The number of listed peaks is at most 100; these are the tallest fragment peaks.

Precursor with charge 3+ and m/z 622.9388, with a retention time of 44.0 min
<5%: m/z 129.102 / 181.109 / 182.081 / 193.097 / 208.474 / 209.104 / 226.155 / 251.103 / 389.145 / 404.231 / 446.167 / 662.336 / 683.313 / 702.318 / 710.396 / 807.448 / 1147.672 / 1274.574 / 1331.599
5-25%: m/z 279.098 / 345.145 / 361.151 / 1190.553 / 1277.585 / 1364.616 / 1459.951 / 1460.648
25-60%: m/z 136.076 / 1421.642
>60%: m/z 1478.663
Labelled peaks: 1190.55 [y11], 1277.59 [y12 +S], 1364.62 [y13 +S], 1421.64 [y14 +G], 1478.66 [y15 +G], 389.15 [b4], 446.17 [b5 +G], 662.34 [y6-NH3], 702.32 [y14-H2O++], 1460.65 [y15-H2O], 361.15 [a4], 251.10 [int(SY)], 136.08 [Imm-Y]
What it could be: {"[-17.0265]-QGGYGGSSSSSSYGSGRRF": "fairly confident, 90%"}
Chemical formula: C77H111N25O30; Error: +0.9 ppm; Bond coverage: 5 of 18; Neutral mass: 1865.795 Da

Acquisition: The biological source of the sample is Homo sapiens. Sample conditions: material: lung tumor tissue; clinical group: non-small cell lung carcinoma; extract: MHC class I immunoprecipitation (W6/32), eluted peptides. Protease: none. Tandem mass spectra were obtained on orbitrap.